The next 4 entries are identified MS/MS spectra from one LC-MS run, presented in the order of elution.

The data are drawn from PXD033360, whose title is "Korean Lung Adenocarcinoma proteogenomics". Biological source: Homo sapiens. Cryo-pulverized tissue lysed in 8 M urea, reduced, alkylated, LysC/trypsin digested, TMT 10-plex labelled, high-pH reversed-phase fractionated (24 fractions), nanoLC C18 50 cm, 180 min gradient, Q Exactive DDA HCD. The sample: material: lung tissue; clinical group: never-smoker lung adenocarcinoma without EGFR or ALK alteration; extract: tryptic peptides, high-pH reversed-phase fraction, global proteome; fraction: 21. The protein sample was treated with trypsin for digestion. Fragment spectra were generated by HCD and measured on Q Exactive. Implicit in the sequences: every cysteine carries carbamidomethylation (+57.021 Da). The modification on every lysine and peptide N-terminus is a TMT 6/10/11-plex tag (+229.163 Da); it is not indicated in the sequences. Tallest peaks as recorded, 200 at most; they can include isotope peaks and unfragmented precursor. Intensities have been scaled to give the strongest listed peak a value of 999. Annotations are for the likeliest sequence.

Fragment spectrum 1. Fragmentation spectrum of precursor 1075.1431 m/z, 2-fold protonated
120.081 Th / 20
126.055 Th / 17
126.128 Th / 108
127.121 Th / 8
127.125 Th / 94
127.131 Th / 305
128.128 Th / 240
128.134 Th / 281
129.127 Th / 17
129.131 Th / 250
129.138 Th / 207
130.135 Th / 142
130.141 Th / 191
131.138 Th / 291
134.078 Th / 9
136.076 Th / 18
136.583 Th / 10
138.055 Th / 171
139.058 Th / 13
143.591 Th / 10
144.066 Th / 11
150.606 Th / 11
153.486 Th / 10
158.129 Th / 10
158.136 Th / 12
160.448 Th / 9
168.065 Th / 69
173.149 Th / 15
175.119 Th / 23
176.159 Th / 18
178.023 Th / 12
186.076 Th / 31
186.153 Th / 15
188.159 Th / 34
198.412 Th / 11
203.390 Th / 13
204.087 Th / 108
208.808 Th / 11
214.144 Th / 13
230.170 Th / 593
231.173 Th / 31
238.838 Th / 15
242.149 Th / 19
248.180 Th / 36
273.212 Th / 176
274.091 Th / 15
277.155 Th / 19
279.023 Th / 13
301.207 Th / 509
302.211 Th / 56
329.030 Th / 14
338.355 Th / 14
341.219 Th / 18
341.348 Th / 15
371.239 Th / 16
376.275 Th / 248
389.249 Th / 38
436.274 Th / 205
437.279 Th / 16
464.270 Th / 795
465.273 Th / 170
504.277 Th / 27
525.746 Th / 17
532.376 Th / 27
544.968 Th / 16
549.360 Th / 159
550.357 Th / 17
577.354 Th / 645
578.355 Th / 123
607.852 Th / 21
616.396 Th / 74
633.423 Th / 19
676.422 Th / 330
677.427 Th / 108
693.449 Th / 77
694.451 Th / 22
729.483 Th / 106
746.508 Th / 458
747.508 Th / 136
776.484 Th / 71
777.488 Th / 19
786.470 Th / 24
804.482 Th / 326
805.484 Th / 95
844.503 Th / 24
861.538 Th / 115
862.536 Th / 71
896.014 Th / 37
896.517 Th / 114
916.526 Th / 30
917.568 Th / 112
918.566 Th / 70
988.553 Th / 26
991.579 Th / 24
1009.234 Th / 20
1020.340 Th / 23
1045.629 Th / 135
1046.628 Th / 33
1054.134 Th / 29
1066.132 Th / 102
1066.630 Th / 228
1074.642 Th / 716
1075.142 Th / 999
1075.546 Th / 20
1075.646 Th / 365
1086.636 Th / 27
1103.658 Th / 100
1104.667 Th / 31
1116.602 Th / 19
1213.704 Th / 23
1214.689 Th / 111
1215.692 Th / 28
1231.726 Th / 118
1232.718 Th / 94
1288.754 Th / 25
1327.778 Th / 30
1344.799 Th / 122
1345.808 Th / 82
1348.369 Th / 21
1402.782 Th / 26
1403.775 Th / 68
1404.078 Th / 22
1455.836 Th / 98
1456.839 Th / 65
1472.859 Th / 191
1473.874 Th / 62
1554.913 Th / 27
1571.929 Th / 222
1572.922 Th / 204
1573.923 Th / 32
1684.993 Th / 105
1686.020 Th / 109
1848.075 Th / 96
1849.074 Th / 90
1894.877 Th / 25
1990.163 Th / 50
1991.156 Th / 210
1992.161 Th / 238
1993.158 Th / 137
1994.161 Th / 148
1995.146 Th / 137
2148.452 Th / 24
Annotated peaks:
  126.128 tag reporter
  127.121 tag reporter
  127.125 tag reporter
  127.131 tag reporter
  128.128 tag reporter
  128.134 tag reporter
  129.127 tag reporter
  129.131 tag reporter
  129.138 tag reporter
  130.135 tag reporter
  130.141 tag reporter
  131.138 tag reporter
  136.076 immonium Y
  230.170 whole tag
  231.173 whole tag isotope
  242.149 int QL
  273.212 a1
  277.155 int YI
  301.207 b1
  302.211 b1 isotope
  341.219 int IVQ
  371.239 int LTR
  376.275 y1
  436.274 a2
  437.279 a2 isotope
  464.270 b2
  465.273 b2 isotope
  504.277 int YIVQ
  532.376 y2
  549.360 a3
  577.354 b3
  578.355 b3 isotope
  607.852 y8-NH3++
  616.396 y3-NH3
  633.423 y3
  676.422 b4
  677.427 b4 isotope
  729.483 y4-NH3
  746.508 y4
  747.508 y4 isotope
  776.484 a5
  777.488 a5 isotope
  786.470 y11++
  804.482 b5
  805.484 b5 isotope
  844.503 y5-NH3
  861.538 y5
  862.536 y5 isotope
  917.568 b6
  918.566 b6 isotope
  1045.629 b7
  1046.628 b7 isotope
  1066.132 parent-NH3++
  1066.630 parent-NH3++ isotope
  1074.642 parent++
  1075.142 parent++ isotope
  1075.646 parent++ 2nd isotope
  1086.636 y7-NH3
  1103.658 y7
  1104.667 y7 isotope
  1213.704 y8-H2O
  1214.689 y8-NH3
  1215.692 y8-NH3 isotope
  1231.726 y8
  1327.778 y9-NH3
  1344.799 y9
  1345.808 y9 isotope
  1402.782 b10
  1403.775 b10 isotope
  1455.836 y10-NH3
  1456.839 y10-NH3 isotope
  1472.859 y10
  1473.874 y10 isotope
  1554.913 y11-NH3
  1571.929 y11
  1572.922 y11 isotope
  1573.923 y11 2nd isotope
  1848.075 y13
  1849.074 y13 isotope
Best candidate: AYIVQLQIEDLTRK selected as M+1 - high, 99%
Protein's organism: Homo sapiens | Precursor neutral mass: 2148.272 Da (M+1 peak)

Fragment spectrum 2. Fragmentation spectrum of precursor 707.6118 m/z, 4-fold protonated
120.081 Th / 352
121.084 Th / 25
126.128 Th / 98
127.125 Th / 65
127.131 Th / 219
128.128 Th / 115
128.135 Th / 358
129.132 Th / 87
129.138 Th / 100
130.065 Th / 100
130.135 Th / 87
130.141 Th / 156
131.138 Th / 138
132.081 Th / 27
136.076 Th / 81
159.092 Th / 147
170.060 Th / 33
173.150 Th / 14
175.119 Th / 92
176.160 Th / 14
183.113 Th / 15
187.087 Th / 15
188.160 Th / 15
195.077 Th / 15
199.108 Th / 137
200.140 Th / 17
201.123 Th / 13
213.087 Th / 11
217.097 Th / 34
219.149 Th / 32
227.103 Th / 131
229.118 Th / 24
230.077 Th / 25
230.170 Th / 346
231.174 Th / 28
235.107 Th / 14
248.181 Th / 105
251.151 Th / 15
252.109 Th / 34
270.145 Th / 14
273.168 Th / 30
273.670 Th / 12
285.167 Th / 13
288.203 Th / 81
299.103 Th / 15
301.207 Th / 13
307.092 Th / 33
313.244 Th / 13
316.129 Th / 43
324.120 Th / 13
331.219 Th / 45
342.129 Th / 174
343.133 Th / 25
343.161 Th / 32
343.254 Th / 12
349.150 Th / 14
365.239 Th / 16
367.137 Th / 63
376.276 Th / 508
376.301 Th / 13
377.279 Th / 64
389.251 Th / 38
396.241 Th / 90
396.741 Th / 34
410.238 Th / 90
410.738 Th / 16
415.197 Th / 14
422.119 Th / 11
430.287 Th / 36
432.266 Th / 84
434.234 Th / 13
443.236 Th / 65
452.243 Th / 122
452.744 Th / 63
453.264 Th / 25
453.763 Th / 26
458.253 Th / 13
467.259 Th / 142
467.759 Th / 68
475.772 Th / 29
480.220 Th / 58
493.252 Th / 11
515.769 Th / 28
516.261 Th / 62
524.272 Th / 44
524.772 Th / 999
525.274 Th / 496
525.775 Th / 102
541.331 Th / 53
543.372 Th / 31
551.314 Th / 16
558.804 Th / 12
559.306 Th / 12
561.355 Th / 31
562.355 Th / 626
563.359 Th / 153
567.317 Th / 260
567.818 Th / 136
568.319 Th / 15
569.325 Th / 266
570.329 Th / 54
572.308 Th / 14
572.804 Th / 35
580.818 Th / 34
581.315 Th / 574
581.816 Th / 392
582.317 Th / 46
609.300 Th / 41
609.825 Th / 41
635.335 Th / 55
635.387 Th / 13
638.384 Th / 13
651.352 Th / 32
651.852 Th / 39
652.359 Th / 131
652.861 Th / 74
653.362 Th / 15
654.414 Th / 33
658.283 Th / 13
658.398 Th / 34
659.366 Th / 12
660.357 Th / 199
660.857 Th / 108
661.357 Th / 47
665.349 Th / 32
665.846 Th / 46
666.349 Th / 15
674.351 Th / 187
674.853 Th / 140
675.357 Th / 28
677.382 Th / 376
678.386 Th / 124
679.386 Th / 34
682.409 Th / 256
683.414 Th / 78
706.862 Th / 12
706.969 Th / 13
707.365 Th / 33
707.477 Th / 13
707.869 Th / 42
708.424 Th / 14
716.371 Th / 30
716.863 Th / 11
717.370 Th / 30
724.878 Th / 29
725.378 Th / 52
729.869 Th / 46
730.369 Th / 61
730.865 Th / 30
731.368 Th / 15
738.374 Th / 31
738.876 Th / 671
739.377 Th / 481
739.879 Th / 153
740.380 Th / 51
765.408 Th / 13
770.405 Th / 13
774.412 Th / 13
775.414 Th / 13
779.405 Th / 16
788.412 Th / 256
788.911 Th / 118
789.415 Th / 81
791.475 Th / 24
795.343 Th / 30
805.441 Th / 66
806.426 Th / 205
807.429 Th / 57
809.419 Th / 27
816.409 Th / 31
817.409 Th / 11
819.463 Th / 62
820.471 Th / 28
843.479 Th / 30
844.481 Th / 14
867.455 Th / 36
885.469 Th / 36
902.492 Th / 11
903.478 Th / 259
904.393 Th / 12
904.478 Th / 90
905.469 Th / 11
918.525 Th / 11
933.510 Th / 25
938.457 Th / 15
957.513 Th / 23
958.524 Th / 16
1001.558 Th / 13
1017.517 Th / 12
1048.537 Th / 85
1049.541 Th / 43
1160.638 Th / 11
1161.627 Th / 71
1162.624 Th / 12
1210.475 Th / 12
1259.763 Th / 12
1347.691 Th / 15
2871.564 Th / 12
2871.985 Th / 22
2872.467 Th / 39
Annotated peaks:
  120.081 immonium F
  121.084 immonium F isotope
  126.128 tag reporter
  127.125 tag reporter
  127.131 tag reporter
  128.128 tag reporter
  128.135 tag reporter
  129.132 tag reporter
  129.138 tag reporter
  130.135 tag reporter
  130.141 tag reporter
  131.138 tag reporter
  159.092 immonium W
  199.108 int PE-CO
  201.123 int DL-CO
  217.097 int FS-H2O
  227.103 int PE
  229.118 int DL
  230.077 int ND
  230.170 whole tag
  231.174 whole tag isotope
  235.107 int FS
  251.151 int HL
  252.109 int HN
  273.168 y2-NH3++
  273.670 y2-NH3++ isotope
  285.167 b3++
  316.129 int WE
  324.120 int PED-H2O
  331.219 b1
  342.129 int PED
  343.133 int PED isotope
  343.161 int NDL
  349.150 int FSN
  367.137 int HND
  376.276 y1
  377.279 y1 isotope
  410.238 b5++
  410.738 b5++ isotope
  415.197 int DLW
  432.266 b2
  443.236 y5-H2O++
  452.243 y5++
  452.744 y5++ isotope
  458.253 b6-H2O++
  467.259 b6++
  467.759 b6++ isotope
  480.220 int LHND
  515.769 b7-H2O++
  516.261 b7-NH3++
  524.772 b7++
  525.274 b7++ isotope
  525.775 b7++ 2nd isotope
  541.331 a3
  551.314 b3-H2O
  562.355 y2
  563.359 y2 isotope
  569.325 b3
  570.329 b3 isotope
  572.308 b8-H2O++
  572.804 b8-NH3++
  581.315 b8++
  581.816 b8++ isotope
  582.317 b8++ 2nd isotope
  654.414 a4
  659.366 y3-H2O
  660.357 y3-NH3
  661.357 y3-NH3 isotope
  665.349 b9-H2O++
  665.846 b9-NH3++
  666.349 b9-NH3++ isotope
  674.351 b9++
  674.853 b9++ isotope
  675.357 b9++ 2nd isotope
  677.382 y3
  678.386 y3 isotope
  679.386 y3 2nd isotope
  682.409 b4
  683.414 b4 isotope
  707.365 parent++++
  729.869 b10-H2O++
  730.369 b10-NH3++
  730.865 b10-NH3++ isotope
  731.368 b10-NH3++ 2nd isotope
  738.876 b10++
  739.377 b10++ isotope
  739.879 b10++ 2nd isotope
  740.380 b10++ 3rd isotope
  779.405 b11-H2O++
  788.412 b11++
  788.911 b11++ isotope
  789.415 b11++ 2nd isotope
  791.475 a5
  806.426 y4
  807.429 y4 isotope
  819.463 b5
  820.471 b5 isotope
  885.469 y5-H2O
  903.478 y5
  904.478 y5 isotope
  933.510 b6
  938.457 y13-H2O++
  1017.517 y6
  1048.537 b7
  1049.541 b7 isotope
  1161.627 b8
  1162.624 b8 isotope
  1347.691 b9
Best candidate: TTHLHNDLWEVFSNPEDWK selected as M+1 - high, 98%
Protein's organism: Homo sapiens | Precursor neutral mass: 2826.418 Da (M+1 peak)

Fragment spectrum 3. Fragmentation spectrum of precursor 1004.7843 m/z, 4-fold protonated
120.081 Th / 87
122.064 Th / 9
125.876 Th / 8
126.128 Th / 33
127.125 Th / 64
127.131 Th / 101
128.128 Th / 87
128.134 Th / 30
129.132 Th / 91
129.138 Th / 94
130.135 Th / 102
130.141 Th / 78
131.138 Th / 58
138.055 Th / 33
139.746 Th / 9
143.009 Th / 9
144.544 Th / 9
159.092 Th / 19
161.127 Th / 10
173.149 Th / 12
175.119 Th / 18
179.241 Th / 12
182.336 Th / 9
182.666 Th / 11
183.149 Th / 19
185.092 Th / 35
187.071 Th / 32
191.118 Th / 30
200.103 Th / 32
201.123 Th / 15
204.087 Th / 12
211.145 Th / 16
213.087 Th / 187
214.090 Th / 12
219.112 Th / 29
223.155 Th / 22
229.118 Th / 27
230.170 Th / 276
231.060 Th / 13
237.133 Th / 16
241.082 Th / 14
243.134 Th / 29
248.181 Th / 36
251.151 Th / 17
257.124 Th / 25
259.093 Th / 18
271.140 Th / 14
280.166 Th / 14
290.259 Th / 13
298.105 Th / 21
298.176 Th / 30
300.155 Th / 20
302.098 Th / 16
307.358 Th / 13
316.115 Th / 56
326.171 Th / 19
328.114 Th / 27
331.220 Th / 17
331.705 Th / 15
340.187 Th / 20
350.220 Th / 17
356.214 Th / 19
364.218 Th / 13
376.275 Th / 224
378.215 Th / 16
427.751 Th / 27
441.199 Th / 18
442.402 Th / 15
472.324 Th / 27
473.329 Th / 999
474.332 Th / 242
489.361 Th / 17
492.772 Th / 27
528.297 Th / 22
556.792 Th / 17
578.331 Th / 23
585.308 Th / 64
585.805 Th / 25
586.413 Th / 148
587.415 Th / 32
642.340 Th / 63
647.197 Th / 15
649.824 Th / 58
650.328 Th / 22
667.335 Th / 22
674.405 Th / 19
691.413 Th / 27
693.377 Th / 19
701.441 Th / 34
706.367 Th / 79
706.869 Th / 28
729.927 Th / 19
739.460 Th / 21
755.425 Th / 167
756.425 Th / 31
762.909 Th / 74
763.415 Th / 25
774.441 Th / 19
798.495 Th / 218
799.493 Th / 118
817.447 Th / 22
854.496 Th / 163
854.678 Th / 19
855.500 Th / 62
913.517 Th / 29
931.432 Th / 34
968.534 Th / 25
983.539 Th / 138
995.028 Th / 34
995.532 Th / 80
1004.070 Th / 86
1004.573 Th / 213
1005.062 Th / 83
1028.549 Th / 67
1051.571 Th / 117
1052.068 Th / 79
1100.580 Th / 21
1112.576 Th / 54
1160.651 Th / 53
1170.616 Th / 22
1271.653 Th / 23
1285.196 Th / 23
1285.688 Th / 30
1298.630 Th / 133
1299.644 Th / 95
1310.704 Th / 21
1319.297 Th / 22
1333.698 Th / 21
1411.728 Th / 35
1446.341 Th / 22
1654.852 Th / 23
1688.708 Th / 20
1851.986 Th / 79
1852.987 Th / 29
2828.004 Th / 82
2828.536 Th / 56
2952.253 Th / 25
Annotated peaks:
  120.081 immonium F
  126.128 tag reporter
  127.125 tag reporter
  127.131 tag reporter
  128.128 tag reporter
  128.134 tag reporter
  129.132 tag reporter
  129.138 tag reporter
  130.135 tag reporter
  130.141 tag reporter
  131.138 tag reporter
  183.149 int LP-CO
  185.092 int DP-CO
  187.071 int EG
  191.118 int AF-CO
  200.103 int AQ
  201.123 int VE-CO
  211.145 int LP
  213.087 int DP
  214.090 int DP isotope
  219.112 int AF
  223.155 int HL-CO
  229.118 int VE
  230.170 whole tag
  231.060 int DD
  237.133 int VH
  241.082 int EE-H2O
  243.134 int EL
  251.151 int HL
  257.124 int GAQ
  259.093 int EE
  271.140 int AQA
  298.105 int EEG-H2O
  300.155 int GEL
  302.098 int ADD
  316.115 int EEG
  326.171 int PDI
  328.114 int DDP
  340.187 int PLE
  350.220 int VHL
  356.214 b2-H2O
  376.275 y1
  441.199 int DPDI
  473.329 y2
  474.332 y2 isotope
  528.297 b4
  586.413 y3
  587.415 y3 isotope
  642.340 b6
  701.441 y4
  755.425 b7
  756.425 b7 isotope
  798.495 y5
  799.493 y5 isotope
  854.496 b8
  855.500 b8 isotope
  913.517 y6
  983.539 b9
  995.028 b18++
  995.532 b18++ isotope
  1028.549 y7
  1051.571 b19++
  1052.068 b19++ isotope
  1112.576 b10
  1285.196 b24++
  1285.688 b24++ isotope
  1298.630 b12
  1299.644 b12 isotope
  1411.728 b13
  1851.986 b17
  1852.987 b17 isotope
Best candidate: SGPGGGLVEEGELIEVVHLPLEGAQAFADDPDIPK selected as M+2 - high, 98%
Protein's organism: Homo sapiens | Precursor neutral mass: 4015.108 Da (M+2 peak)

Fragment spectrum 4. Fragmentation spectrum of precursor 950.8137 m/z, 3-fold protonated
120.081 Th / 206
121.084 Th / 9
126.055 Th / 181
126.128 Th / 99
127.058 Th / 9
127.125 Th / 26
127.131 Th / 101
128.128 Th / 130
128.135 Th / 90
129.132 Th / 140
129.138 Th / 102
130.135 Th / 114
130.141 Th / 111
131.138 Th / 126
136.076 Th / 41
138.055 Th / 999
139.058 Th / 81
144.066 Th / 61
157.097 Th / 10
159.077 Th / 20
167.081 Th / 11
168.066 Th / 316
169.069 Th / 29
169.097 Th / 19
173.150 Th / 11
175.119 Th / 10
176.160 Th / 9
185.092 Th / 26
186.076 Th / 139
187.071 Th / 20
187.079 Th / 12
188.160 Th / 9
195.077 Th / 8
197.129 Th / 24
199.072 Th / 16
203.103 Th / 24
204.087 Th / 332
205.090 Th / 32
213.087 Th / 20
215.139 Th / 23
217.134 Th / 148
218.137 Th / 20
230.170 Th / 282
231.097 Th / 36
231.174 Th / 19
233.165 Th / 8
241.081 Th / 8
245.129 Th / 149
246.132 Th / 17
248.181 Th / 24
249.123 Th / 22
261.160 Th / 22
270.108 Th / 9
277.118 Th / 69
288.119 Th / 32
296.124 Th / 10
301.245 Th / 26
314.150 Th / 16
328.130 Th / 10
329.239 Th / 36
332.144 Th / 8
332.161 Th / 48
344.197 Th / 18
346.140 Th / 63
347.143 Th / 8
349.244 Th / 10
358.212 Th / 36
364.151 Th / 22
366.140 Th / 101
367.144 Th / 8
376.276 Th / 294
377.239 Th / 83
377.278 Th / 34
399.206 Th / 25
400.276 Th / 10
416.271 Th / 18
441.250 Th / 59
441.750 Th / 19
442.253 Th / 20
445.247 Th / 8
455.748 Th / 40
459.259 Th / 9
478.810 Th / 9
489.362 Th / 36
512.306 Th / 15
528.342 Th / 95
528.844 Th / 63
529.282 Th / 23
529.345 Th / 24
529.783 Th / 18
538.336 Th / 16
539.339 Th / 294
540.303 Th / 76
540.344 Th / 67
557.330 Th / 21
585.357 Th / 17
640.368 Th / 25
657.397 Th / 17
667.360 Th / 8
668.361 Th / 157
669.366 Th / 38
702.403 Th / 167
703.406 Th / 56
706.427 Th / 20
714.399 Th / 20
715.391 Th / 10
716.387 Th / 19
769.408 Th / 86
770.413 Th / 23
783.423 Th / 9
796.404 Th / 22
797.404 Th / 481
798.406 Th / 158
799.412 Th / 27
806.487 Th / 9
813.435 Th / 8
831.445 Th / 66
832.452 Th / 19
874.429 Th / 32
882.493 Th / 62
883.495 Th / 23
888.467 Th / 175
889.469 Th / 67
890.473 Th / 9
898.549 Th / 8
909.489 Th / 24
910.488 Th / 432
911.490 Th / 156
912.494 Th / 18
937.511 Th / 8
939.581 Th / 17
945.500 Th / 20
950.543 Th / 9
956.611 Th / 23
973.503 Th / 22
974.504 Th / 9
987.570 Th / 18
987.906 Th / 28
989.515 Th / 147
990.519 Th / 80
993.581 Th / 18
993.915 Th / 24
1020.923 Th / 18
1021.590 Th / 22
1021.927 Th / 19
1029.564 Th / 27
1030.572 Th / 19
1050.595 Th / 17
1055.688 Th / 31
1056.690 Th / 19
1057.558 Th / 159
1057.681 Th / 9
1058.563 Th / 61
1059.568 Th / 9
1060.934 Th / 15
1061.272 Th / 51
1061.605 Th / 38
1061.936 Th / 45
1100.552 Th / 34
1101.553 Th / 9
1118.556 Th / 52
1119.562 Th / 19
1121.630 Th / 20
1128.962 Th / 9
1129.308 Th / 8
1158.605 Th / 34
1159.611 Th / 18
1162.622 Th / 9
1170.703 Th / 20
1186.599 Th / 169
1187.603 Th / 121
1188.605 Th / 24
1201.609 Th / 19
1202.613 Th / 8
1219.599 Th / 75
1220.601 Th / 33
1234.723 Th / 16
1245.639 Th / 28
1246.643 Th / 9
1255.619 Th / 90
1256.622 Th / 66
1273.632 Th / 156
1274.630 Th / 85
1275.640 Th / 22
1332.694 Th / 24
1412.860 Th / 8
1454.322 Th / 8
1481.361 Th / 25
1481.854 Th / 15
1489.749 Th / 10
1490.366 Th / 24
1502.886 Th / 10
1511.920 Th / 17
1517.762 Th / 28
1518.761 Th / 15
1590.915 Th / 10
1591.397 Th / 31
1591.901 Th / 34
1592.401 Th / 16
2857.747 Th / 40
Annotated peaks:
  120.081 immonium F
  121.084 immonium F isotope
  126.128 tag reporter
  127.125 tag reporter
  127.131 tag reporter
  128.128 tag reporter
  128.135 tag reporter
  129.132 tag reporter
  129.138 tag reporter
  130.135 tag reporter
  130.141 tag reporter
  131.138 tag reporter
  136.076 immonium Y
  157.097 int SP-CO
  159.077 int TG
  167.081 int SP-H2O
  185.092 int SP
  187.071 int GE
  197.129 int LT-H2O
  203.103 int TE-CO
  213.087 int TE-H2O
  215.139 int LT
  217.134 int PF-CO
  218.137 int PF-CO isotope
  230.170 whole tag
  231.097 int TE
  231.174 whole tag isotope
  233.165 int IF-CO
  245.129 int PF
  246.132 int PF isotope
  249.123 int FE-CO
  261.160 int IF
  270.108 int ETG-H2O
  277.118 int FE
  288.119 int ETG
  314.150 int SPF-H2O
  332.144 int TET
  332.161 int SPF
  346.140 int FES-H2O
  347.143 int FES-H2O isotope
  349.244 a1
  358.212 int PFL
  364.151 int FES
  376.276 y1
  377.239 b1
  377.278 y1 isotope
  445.247 int SPFL
  459.259 int PFLT
  512.306 a2
  539.339 y2
  540.303 b2
  540.344 y2 isotope
  640.368 a3
  668.361 b3
  669.366 b3 isotope
  702.403 y3
  703.406 y3 isotope
  769.408 a4
  770.413 a4 isotope
  797.404 b4
  798.406 b4 isotope
  799.412 b4 2nd isotope
  813.435 y4-H2O
  831.445 y4
  832.452 y4 isotope
  882.493 a5
  883.495 a5 isotope
  888.467 y5
  889.469 y5 isotope
  890.473 y5 2nd isotope
  910.488 b5
  911.490 b5 isotope
  912.494 b5 2nd isotope
  989.515 y6
  990.519 y6 isotope
  1029.564 a6
  1030.572 a6 isotope
  1057.558 b6
  1058.563 b6 isotope
  1059.568 b6 2nd isotope
  1100.552 y7-H2O
  1101.553 y7-H2O isotope
  1118.556 y7
  1119.562 y7 isotope
  1158.605 a7
  1159.611 a7 isotope
  1186.599 b7
  1187.603 b7 isotope
  1188.605 b7 2nd isotope
  1219.599 y8
  1220.601 y8 isotope
  1245.639 a8
  1246.643 a8 isotope
  1255.619 b8-H2O
  1256.622 b8-H2O isotope
  1273.632 b8
  1274.630 b8 isotope
  1275.640 b8 2nd isotope
  1332.694 y9
  1489.749 a10
  1517.762 b10
  1518.761 b10 isotope
Best candidate: FYQEIFESPFLTETGEYYK selected as M+1 - high, 99%
Protein's organism: Homo sapiens | Precursor neutral mass: 2849.419 Da (M+1 peak)